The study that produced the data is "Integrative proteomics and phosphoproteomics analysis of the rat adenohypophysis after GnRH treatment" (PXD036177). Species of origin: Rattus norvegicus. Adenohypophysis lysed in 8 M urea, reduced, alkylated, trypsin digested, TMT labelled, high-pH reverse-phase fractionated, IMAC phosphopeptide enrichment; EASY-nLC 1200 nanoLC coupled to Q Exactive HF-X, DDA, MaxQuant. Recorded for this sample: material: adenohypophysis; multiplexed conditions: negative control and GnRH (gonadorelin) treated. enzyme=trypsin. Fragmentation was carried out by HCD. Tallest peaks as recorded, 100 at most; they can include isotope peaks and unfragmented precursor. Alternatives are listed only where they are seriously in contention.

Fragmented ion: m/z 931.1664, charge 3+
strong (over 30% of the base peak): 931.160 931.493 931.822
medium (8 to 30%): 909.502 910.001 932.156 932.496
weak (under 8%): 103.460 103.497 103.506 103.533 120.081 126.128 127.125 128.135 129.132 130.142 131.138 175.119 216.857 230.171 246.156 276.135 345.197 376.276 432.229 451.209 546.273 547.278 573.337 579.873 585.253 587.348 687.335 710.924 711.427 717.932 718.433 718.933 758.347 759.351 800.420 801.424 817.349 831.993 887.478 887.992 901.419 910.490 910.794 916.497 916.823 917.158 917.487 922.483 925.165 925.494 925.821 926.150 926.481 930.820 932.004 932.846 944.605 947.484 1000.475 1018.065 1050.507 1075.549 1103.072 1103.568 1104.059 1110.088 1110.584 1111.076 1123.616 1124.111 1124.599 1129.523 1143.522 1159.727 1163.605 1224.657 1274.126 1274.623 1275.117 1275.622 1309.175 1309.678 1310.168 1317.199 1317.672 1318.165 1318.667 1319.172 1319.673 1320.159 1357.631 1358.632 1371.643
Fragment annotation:
| m/z | ion |
|---|---|
| 120.081 | Imm-F |
| 126.128 | reporter |
| 127.125 | reporter |
| 128.135 | reporter |
| 129.132 | reporter |
| 130.142 | reporter |
| 131.138 | reporter |
| 175.119 | y1 |
| 230.171 | whole tag |
| 345.197 | b1 |
| 432.229 | b2 |
| 546.273 | b3 |
| 547.278 | b3 M+1 |
| 579.873 | y8++ |
| 587.348 | y5 |
| 717.932 | y10++ |
| 718.433 | y10++ M+1 |
| 718.933 | y10++ M+2 |
| 758.347 | b5 |
| 759.351 | b5 M+1 |
| 831.993 | y12++ |
| 887.992 | y13-NH3++ |
| 925.165 | p-H2O+++ |
| 925.494 | p-H2O+++ M+1 |
| 925.821 | p-H2O+++ M+2 |
| 926.150 | p-H2O+++ M+3 |
| 931.160 | p+++ |
| 931.493 | p+++ M+1 |
| 931.822 | p+++ M+2 |
| 932.156 | p+++ M+3 |
| 944.605 | y6 |
| 1000.475 | b7 |
| 1103.072 | b15++ |
| 1103.568 | b15++ M+1 |
| 1123.616 | y17++ |
| 1124.111 | y17++ M+1 |
| 1129.523 | b8 |
| 1309.175 | b19++ |
| 1309.678 | b19++ M+1 |
| 1310.168 | b19++ M+2 |
| 1357.631 | b10 |
| 1358.632 | b10 M+1 |
Peptide matches: {"[TMT6plex]-DSNPDEIEIDFETLK[TMT6plex]PTTLR": "99%"}
Elemental formula: C117[13C]8H201N27[15N]2O42
Monoisotopic mass: 2790.4693 Da
Precursor mass error: +2.9 ppm
Matched intensity: 70%
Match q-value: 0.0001
Protein match: Brd3 protein (Brd3, A0A0G2K5C4)
Taxon: Rattus norvegicus